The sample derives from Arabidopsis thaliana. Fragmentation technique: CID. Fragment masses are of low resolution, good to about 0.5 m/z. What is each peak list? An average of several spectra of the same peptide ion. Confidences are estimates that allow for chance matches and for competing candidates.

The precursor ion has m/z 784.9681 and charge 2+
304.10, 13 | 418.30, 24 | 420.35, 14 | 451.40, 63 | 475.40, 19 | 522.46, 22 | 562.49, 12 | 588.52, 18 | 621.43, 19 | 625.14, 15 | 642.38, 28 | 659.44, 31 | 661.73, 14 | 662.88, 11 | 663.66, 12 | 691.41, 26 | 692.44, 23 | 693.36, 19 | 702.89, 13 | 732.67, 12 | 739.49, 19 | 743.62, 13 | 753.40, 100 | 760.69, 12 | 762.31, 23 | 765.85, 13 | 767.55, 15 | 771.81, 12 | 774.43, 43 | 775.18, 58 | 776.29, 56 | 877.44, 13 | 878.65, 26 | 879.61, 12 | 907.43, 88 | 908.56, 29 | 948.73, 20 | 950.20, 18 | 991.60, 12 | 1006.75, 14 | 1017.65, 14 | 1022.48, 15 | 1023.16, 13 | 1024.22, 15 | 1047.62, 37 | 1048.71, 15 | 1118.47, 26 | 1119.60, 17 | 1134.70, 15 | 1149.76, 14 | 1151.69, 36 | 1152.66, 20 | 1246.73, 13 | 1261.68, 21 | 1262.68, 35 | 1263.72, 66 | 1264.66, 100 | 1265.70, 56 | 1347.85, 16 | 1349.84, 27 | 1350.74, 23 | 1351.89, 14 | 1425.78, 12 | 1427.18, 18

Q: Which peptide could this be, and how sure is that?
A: [+304.2054]-LC[+57.0215]LGEAVAK[+304.2054] (prob. 0.99)

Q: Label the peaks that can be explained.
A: 451.40 (y1) | 522.46 (y2) | 621.43 (y3) | 878.65 (y6) | 991.60 (y7) | 1151.69 (y8) | 418.30 (b1) | 691.41 (b3) | 877.44 (b5) | 1047.62 (b7) | 879.61 (y6 isotope) | 1048.71 (b7 isotope) | 1152.66 (y8 isotope)

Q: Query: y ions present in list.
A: y1, y2, y3, y6, y7 and y8.

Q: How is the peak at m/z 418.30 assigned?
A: The ion observed at m/z 418.30 is b1. It represents the first residue (L), charge 1+.

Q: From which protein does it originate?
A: Putative glycine--tRNA ligase, cytoplasmic (At1g29870, Q9FXG2), residues 331 to 339; the same sequence is also encoded elsewhere (other genes: 1).